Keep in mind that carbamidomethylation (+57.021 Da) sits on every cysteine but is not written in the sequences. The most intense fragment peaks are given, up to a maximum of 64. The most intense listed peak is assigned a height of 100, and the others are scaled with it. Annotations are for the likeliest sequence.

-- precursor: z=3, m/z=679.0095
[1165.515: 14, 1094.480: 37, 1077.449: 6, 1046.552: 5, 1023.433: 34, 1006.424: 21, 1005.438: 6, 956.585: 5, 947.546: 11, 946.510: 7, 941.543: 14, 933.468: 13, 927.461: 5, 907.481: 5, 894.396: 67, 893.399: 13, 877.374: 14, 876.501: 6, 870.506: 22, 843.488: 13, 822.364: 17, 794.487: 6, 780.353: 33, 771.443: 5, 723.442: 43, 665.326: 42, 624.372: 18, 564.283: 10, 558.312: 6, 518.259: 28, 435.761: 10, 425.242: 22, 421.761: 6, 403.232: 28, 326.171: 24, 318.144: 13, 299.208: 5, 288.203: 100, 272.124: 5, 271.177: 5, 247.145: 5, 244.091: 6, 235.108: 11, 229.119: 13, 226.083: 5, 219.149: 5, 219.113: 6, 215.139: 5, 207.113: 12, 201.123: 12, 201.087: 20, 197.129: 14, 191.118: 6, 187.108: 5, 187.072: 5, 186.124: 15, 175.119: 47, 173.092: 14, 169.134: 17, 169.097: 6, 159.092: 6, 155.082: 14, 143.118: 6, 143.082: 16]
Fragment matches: internal-AA at 143.082 | a2 at 143.118 | internal-PV-CO at 169.134 | internal-AE-CO at 173.092 | y1 at 175.119 | internal-GK at 186.124 | internal-FA-CO at 191.118 | internal-PV at 197.129 | internal-AE at 201.087 | internal-VE-CO at 201.123 | internal-FA at 219.113 | internal-VF-CO at 219.149 | internal-EN-H2O at 226.083 | internal-VE at 229.119 | internal-EN at 244.091 | internal-VF at 247.145 | y2-NH3 at 271.177 | internal-AAE at 272.124 | y2 at 288.203 | b3 at 299.208 | internal-PVE at 326.171 | y3 at 403.232 | internal-PVEV at 425.242 | b8++ at 435.761 | y4 at 518.259 | b6 at 624.372 | y5 at 665.326 | b7 at 723.442 | y6 at 780.353 | b8 at 870.506 | y7-NH3 at 877.374 | y7 at 894.396 | b9 at 941.543 | y8-H2O at 1005.438 | y8-NH3 at 1006.424 | y8 at 1023.433 | y9-NH3 at 1077.449 | y9 at 1094.480 | y10 at 1165.515
Best hit: LGKPVEVFAAENDFDDIR
How sure: 0.99
Theoretical neutral mass: 2034.0058 Da
Error: +0.4 ppm
Explained intensity: 79%
Source protein: Periplasmic binding protein (Pden_1367, A1B1S4)
Precursor neutral mass: 2034.007 Da

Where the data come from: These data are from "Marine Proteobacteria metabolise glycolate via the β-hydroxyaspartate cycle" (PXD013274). The sample is from Paracoccus denitrificans PD1222. Digestion was done with trypsin. Measurements were performed with Q Exactive as the instrument.